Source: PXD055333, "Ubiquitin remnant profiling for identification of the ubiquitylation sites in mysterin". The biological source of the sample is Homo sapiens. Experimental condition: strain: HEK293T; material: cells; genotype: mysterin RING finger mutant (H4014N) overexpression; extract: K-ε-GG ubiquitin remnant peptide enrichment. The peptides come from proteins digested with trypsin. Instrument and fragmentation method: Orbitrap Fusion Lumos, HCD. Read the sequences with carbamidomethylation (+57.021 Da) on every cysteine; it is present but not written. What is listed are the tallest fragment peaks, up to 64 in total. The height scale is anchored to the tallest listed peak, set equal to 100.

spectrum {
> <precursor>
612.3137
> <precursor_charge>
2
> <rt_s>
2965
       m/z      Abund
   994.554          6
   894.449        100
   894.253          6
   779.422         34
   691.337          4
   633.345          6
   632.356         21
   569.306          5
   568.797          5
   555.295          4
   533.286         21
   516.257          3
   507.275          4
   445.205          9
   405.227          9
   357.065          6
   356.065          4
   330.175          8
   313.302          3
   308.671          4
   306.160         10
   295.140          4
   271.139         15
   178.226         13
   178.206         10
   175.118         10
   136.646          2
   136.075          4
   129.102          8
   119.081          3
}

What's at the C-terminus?
R (arginine).

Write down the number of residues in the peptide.
A total of 9 residues.

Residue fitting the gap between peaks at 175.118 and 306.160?
The gap comes to 131.042. The residue that fits is methionine (M), residue mass 131.040.

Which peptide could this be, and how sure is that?
SK(gg)DFVQVMR [near certain]

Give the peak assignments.
175.118 (y1), 306.160 (y2), 330.175 (b2), 405.227 (y3), 445.205 (b3), 516.257 (y4-NH3), 533.286 (y4), 568.797 (y8++), 632.356 (y5), 691.337 (b5), 779.422 (y6), 894.449 (y7)

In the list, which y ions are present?
y1, y2, y3, y4, y5, y6, y7 and y8.

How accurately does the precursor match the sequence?
The m/z calculates to 612.3137, so the error is 0.0 ppm.

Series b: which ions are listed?
b2, b3 and b5.